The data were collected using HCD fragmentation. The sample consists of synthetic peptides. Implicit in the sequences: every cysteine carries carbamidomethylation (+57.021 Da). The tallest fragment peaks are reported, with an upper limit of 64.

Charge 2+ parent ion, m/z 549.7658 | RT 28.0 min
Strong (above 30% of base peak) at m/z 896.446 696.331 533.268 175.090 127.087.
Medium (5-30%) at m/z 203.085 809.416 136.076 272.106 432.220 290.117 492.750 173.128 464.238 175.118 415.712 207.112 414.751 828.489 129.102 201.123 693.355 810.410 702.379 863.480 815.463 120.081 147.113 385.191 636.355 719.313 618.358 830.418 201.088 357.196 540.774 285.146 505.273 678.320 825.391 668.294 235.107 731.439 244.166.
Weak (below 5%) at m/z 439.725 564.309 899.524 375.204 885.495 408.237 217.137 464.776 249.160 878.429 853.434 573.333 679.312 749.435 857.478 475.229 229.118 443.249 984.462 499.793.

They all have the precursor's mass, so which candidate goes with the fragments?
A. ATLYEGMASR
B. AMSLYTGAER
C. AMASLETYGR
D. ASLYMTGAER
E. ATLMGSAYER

B; AMSLYTGAER.

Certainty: almost certain
Identified fragments: 136.076 (Imm-Y) | 173.128 (int SL-CO) | 175.090 (a2) | 175.118 (y1) | 201.088 (int AE) | 201.123 (int SL) | 203.085 (b2) | 272.106 (b3-H2O) | 290.117 (b3) | 385.191 (b4-H2O) | 432.220 (y4) | 439.725 (y8-H2O++) | 533.268 (y5) | 678.320 (y6-H2O) | 696.331 (y6) | 809.416 (y7) | 878.429 (y8-H2O) | 896.446 (y8)